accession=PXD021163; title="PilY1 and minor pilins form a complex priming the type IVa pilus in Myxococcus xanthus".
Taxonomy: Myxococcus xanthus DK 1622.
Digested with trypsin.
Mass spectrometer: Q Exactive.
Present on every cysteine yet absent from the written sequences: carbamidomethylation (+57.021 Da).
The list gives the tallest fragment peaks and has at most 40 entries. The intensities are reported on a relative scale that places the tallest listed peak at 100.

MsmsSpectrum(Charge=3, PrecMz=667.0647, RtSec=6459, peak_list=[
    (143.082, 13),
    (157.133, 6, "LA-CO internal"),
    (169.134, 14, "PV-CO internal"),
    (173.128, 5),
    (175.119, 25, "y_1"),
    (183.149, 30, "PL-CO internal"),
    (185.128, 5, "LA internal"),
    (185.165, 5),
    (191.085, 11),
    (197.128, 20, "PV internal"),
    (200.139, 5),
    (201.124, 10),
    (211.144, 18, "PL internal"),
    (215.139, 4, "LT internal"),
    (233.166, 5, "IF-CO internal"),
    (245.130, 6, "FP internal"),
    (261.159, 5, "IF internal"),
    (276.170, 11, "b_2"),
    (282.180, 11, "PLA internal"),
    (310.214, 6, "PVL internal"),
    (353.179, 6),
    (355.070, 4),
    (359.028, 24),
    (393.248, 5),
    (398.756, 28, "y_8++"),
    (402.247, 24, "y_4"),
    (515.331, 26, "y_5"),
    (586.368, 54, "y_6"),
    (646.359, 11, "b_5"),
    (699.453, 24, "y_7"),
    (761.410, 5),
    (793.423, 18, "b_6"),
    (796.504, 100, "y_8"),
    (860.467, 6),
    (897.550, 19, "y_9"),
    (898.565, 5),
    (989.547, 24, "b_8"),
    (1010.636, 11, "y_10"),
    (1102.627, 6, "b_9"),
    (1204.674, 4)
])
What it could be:
* FKEQIFPVLTPLAIGLGR | 99%
PTMs: none
Molecular formula: C96H155N23O23
Calculated mass: 1998.1666 Da
Intensity explained: 82%
Bonds covered: 11 of 17
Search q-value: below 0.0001
Source protein: Polyphosphate kinase (ppk, Q1DG84)
Taxon: Myxococcus xanthus
Observed mass: 1998.172 Da
Order not shown by the fragments: F1-K2, E3-I5, P7-V8, G15-G17